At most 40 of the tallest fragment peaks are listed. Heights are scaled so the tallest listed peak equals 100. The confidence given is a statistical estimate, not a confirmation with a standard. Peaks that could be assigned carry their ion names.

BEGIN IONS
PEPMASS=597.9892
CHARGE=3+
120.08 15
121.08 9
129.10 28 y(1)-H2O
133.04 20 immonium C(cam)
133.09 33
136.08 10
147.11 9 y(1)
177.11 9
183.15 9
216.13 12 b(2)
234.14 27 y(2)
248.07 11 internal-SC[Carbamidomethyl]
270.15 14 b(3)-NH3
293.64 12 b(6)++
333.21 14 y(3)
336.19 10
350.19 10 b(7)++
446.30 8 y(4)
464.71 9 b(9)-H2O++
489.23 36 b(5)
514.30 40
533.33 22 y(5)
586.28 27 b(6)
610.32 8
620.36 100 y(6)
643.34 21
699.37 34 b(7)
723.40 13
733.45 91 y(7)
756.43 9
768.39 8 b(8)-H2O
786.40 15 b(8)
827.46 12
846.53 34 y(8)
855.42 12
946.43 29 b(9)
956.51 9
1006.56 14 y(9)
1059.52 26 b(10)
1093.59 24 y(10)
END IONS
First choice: SKASDPLSC[Carbamidomethyl]LLSSLVSK, firm
Formula: C76H134N20O27S | Share of listed intensity explained: 74% | Backbone bonds with an ion: 13 of 16 | Measured neutral mass: 1790.946 Da

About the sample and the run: The sample derives from Arabidopsis thaliana. Aerial tissue urea extraction, streptavidin enrichment of biotinylproteins, SDS-PAGE in-gel trypsin digestion, streptavidin enrichment of biotinylpeptides, C18 nanoLC, Orbitrap Fusion Lumos, HCD, data-dependent acquisition. The sample: material: aerial parts; treatment: wind 4 m/s for 5 min; genotype: MKK1-TurboID transgenic. Mass spectrometer used: Orbitrap Fusion Lumos.